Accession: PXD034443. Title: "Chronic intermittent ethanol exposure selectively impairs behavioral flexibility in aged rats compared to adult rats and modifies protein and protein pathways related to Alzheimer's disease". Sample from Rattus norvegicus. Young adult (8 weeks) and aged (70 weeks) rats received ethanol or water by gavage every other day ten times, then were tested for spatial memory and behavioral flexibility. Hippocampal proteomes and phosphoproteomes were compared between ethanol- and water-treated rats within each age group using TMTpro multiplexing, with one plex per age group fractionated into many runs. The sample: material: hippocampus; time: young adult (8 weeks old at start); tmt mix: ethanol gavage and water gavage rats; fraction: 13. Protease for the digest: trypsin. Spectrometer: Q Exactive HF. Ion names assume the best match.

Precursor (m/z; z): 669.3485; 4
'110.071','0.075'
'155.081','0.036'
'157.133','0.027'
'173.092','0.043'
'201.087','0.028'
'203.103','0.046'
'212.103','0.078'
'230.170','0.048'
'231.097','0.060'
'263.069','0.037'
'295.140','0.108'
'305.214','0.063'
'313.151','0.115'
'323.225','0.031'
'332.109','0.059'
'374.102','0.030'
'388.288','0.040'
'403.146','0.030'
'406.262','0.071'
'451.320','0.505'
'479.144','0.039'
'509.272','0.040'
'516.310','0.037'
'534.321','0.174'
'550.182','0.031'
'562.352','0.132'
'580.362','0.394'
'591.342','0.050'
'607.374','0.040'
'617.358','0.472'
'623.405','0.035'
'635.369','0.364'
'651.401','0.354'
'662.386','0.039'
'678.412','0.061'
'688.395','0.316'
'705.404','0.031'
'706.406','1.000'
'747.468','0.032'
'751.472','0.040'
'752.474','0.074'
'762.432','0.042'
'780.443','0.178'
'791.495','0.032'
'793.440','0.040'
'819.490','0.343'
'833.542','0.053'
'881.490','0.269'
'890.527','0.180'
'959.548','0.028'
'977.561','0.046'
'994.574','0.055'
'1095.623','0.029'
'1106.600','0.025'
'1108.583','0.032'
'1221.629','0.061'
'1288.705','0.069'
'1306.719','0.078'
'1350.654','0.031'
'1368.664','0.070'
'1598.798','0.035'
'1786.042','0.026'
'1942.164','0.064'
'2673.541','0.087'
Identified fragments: 451.320 y1, 580.362 y2, 651.401 y3, 780.443 y4, 881.490 y5, 994.574 y6, 1095.623 y7, 1306.719 y9, 406.262 b1, 534.321 b2, 635.369 b3, 706.406 b4, 819.490 b5, 890.527 b6, 977.561 b7, 1106.600 b8, 1221.629 b9, 1368.664 b10, 562.352 y2-18, 762.432 y4-18, 1288.705 y9-18, 516.310 b2-18, 617.358 b3-18, 688.395 b4-18, 959.548 b7-18, 1350.654 b10-18, 607.374 a3, 678.412 a4, 791.495 a5, 155.081 internal TA-18, 173.092 internal TA, 201.087 internal EA, 203.103 internal TE-28, 212.103 internal PN, 231.097 internal TE, 263.069 internal DM[+15.9949], 295.140 internal PNT-18, 313.151 internal PNT, 332.109 internal SED, 403.146 internal ASED, 479.144 internal SEDM[+15.9949], 305.214 whole tag
Candidates:
- [+304.2071]-TQTAIASEDM[+15.9949]PNTLTEAEK[+304.2071]	confident, 99%
Modifications: a TMTpro tag on the N-terminus, oxidation on M10 and a TMTpro tag on K19; Elemental formula: C100[13C]14H190N24[15N]4O42S; Backbone bonds with an ion: 17 of 18; Protein match: Spectrin beta chain (Sptbn1, A6JQC5); Position in protein: 1081-1099; Taxon: Rattus norvegicus; Measured neutral mass: 2673.365 Da; Stretches of unproven order: P11-N12